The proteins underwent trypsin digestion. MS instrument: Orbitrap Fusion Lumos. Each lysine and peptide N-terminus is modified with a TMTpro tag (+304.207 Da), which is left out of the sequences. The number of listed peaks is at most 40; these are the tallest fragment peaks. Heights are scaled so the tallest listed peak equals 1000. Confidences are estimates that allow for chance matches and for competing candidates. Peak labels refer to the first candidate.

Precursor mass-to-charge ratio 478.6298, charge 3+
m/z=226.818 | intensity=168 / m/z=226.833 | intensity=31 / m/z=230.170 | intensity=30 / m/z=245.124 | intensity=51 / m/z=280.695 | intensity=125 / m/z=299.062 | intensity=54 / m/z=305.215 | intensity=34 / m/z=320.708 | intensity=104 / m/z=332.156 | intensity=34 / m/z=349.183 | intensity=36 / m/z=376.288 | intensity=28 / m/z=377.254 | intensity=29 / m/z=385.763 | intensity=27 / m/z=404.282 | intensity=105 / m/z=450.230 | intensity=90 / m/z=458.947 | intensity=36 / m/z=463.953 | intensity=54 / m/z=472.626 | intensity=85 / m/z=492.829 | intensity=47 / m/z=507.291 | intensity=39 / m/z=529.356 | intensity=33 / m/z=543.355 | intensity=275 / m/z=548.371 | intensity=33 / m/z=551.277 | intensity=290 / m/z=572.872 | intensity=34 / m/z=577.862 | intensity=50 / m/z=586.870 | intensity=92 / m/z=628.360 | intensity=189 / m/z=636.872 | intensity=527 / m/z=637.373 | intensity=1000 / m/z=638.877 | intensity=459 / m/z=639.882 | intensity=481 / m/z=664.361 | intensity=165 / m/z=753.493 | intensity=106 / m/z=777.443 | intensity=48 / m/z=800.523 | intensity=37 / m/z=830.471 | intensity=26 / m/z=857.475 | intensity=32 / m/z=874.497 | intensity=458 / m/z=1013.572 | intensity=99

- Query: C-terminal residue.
  R, that is, arginine.

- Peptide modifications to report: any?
  No, there is none to report.

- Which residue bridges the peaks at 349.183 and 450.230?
  The residue matching the gap of 101.047 is threonine (T), residue mass 101.048.

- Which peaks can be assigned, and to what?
  y3 +SSR = 349.183, y4 +T = 450.230, y5 +T = 551.277, y6 +I = 664.361, y7 +L = 777.443, y8 +P = 874.497, b1 +V = 404.282, b2^2 +R = 280.695, b4^2 +PL = 385.763, b6^2 +IT = 492.829, b7^2 +T = 543.355, b8^2 +S = 586.870, y2-17 = 245.124, y3-17 = 332.156, y8-17 = 857.475, y9-17 = 1013.572, y9-17^2 = 507.291, b3-17^2 = 320.708, b4-17 = 753.493, b4-17^2 = 377.254, b8-18^2 = 577.862, a1 = 376.288, parent-18^3 = 472.626, cleaved tag = 305.215

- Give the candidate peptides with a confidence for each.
  VRPLITTSSR 99%

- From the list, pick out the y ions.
  y3, y4, y5, y6, y7 and y8.

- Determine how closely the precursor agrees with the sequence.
  From the calculated m/z, 478.6302, an error of -0.8 ppm follows.